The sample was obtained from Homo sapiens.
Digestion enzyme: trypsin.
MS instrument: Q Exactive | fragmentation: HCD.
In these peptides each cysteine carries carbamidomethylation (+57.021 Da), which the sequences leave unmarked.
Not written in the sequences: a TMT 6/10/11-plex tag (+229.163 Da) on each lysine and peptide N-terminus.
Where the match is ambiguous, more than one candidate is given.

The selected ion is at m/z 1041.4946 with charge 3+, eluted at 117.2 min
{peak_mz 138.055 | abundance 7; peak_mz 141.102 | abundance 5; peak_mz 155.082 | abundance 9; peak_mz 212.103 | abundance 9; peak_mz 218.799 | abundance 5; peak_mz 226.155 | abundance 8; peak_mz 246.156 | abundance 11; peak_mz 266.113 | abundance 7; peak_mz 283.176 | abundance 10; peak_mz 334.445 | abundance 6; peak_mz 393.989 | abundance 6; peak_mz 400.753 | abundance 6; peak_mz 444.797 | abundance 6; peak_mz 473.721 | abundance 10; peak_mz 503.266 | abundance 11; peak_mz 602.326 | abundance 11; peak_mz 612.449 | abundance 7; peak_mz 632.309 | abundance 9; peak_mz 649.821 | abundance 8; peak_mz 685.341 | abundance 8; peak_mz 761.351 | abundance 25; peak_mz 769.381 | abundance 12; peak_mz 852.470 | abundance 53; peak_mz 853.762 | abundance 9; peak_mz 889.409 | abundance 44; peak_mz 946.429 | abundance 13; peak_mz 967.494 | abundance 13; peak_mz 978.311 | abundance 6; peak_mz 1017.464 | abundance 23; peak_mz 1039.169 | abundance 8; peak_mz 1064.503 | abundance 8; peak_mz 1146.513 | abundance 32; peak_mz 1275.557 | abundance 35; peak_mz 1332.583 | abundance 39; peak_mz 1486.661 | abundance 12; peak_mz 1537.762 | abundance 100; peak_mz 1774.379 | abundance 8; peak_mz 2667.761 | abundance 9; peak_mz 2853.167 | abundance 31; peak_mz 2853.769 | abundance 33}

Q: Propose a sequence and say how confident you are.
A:
  SGEEEQGAEEGPGVPAATTEDHIQVEAR, probability 99%

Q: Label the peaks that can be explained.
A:
155.082	internal GP
212.103	internal GPG
246.156	y2
503.266	b3
602.326	y5
632.309	b4
649.821	y11++
685.341	y12++
761.351	b5
769.381	y14++
852.470	y7
889.409	b6
946.429	b7
967.494	y8
1017.464	b8
1146.513	b9
1275.557	b10
1332.583	b11
1486.661	b13
1537.762	y14

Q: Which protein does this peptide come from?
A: Piezo-type mechanosensitive ion channel component 1 (PIEZO1, Q92508), residues 1820 to 1847.

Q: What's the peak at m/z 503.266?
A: At m/z 503.266 the ion is b3, which denotes the first 3 residues (SGE), charge 1+.